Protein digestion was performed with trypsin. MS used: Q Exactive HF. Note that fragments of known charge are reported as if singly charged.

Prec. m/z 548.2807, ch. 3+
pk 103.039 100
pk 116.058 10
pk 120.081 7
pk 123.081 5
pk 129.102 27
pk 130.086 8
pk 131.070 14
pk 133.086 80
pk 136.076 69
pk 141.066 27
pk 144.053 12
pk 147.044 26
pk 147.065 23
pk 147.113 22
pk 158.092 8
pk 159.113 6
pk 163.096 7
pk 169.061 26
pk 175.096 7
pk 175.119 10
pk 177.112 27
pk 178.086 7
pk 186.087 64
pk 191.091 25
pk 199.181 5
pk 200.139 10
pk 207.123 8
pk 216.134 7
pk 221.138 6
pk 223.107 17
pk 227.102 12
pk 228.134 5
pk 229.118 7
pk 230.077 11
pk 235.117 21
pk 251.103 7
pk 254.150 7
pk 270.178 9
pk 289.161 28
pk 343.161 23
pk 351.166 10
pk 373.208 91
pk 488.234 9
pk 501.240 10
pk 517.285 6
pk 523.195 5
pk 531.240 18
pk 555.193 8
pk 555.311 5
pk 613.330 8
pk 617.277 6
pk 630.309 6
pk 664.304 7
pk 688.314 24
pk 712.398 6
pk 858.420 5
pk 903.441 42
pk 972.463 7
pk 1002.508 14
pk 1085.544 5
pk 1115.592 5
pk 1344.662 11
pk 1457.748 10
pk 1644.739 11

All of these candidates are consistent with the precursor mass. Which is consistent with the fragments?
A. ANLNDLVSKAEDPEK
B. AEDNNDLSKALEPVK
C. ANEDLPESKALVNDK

The answer is A, ANLNDLVSKAEDPEK. The number of matched b and y ions is 11 for A, 1 for B and 3 for C.

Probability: 0.99
Explained peaks: y1-H2O = 129.102; y1-NH3 = 130.086; y1 = 147.113; a2 = 158.092; b2-NH3 = 169.061; b2 = 186.087; LND internal = 343.161; y3 = 373.208; y4 = 488.234; y5 = 617.277; y6 = 688.314; y8 = 903.441; y9 = 1002.508; y10 = 1115.592; y12 = 1344.662; y13 = 1457.748